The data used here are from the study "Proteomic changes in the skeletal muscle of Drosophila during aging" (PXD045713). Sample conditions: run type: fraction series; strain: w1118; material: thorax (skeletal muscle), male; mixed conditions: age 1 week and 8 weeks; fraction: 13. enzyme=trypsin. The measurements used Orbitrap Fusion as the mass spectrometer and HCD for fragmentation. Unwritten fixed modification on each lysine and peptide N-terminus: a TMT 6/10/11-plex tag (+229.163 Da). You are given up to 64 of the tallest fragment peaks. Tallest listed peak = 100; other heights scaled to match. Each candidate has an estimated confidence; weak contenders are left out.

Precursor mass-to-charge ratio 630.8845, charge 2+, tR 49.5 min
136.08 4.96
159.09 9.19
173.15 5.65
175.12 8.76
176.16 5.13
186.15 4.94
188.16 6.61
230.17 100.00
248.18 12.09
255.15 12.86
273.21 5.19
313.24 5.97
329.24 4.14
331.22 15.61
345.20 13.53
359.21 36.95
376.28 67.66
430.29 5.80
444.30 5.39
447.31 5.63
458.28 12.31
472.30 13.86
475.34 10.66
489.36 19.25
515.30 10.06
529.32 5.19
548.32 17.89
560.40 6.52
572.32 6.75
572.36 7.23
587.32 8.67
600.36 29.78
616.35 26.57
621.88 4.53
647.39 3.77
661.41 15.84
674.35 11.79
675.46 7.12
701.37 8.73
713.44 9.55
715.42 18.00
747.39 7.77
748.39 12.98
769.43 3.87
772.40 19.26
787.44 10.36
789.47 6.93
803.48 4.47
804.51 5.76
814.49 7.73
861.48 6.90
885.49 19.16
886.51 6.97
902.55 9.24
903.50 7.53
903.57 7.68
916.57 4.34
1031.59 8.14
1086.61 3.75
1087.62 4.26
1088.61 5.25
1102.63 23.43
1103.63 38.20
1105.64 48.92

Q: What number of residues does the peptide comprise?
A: Length: 7 residues.

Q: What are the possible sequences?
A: DLNEALK (0.85); DINEALK (0.10)
These differ only by I and L, which have the same mass.

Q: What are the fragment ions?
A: 376.28 (y1); 489.36 (y2); 560.40 (y3); 803.48 (y5); 916.57 (y6); 345.20 (b1); 458.28 (b2); 572.32 (b3); 701.37 (b4); 772.40 (b5); 885.49 (b6); 430.29 (a2); 621.88 (precursor-H2O^2+); 230.17 (tag ion)